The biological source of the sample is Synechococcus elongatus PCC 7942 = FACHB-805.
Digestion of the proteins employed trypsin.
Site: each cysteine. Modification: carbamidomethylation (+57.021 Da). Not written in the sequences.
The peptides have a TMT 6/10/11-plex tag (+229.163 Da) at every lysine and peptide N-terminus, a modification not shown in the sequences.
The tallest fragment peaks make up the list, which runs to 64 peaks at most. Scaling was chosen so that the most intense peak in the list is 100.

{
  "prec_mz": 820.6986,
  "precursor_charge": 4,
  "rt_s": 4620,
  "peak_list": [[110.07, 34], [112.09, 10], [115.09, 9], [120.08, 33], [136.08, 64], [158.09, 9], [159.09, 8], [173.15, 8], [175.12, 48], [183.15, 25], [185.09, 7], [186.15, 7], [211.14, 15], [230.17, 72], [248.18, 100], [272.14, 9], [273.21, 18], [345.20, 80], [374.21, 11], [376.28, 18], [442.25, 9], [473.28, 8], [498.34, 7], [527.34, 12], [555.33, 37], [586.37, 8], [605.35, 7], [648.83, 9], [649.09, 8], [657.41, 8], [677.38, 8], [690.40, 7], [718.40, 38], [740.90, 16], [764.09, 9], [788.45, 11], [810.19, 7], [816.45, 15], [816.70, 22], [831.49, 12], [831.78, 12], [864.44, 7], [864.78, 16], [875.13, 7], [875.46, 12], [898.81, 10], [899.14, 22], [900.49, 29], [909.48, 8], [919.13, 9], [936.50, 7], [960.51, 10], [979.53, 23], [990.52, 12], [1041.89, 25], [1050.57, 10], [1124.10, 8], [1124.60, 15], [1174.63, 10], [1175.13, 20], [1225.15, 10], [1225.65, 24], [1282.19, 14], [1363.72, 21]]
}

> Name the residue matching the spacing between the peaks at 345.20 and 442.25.
Delta = 97.05; match: proline (P) (residue mass 97.05).

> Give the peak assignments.
| m/z | ion |
|---|---|
| 175.12 | y1 |
| 473.28 | y4 |
| 586.37 | y5 |
| 657.41 | y6 |
| 788.45 | y7 |
| 990.52 | y9 |
| 900.49 | y14^2 |
| 1050.57 | y17^2 |
| 1124.10 | y18^2 |
| 1174.63 | y19^2 |
| 1225.15 | y20^2 |
| 345.20 | b1 |
| 442.25 | b2 |
| 555.33 | b3 |
| 718.40 | b4 |
| 831.49 | b5 |
| 740.90 | b11^2 |
| 764.09 | b16^3 |
| 875.13 | b19^3 |
| 898.81 | b20^3 |
| 936.50 | b21^3 |
| 158.09 | y1-NH3 |
| 272.14 | y2-NH3 |
| 527.34 | a3 |
| 690.40 | a4 |
| 816.45 | parent-NH3^4 |
| 183.15 | int(PI-CO) |
| 211.14 | int(PI) |
| 374.21 | int(PIY) |
| 112.09 | imm(R-NH3) |
| 120.08 | imm(F) |
| 136.08 | imm(Y) |
| 230.17 | tag ion |
| 816.70 | parent-NH3^4 13C |
| 875.46 | b19^3 13C |
| 899.14 | b20^3 13C |
| 1124.60 | y18^2 13C |
| 1175.13 | y19^2 13C |
| 1225.65 | y20^2 13C |

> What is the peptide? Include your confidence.
DPIYLTTFSGRPPKEEAMMAIALNR
Confidence: 0.99

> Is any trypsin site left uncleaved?
The missed-cleavage count is 1, with no cut after K14.

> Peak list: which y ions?
y1, y4, y5, y6, y7, y9, y14, y17, y18, y19 and y20.

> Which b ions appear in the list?
b1, b2, b3, b4, b5, b11, b16, b19, b20 and b21.